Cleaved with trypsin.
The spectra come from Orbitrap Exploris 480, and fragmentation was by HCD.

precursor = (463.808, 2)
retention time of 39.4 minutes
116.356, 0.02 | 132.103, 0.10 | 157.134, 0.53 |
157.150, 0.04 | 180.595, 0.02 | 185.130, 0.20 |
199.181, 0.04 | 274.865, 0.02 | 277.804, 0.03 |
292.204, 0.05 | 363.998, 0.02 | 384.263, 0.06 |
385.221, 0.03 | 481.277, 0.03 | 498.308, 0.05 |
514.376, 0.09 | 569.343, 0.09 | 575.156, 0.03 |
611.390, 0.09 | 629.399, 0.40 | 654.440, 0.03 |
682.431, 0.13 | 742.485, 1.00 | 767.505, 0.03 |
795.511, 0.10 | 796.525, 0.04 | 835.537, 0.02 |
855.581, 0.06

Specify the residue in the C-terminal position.
Leucine or isoleucine, L/I.

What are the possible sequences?
ALIDRLLL
Estimated confidence: almost certain, 99%

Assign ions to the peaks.
742.485 y6 | 157.134 a2 | 629.399 y5 | 185.130 b2 | 682.431 b6 | 795.511 b7 | 132.103 y1 | 611.390 y5-H2O | 569.343 b5 | 514.376 y4 | 855.581 y7 | 498.308 internal LIDR | 385.221 internal IDR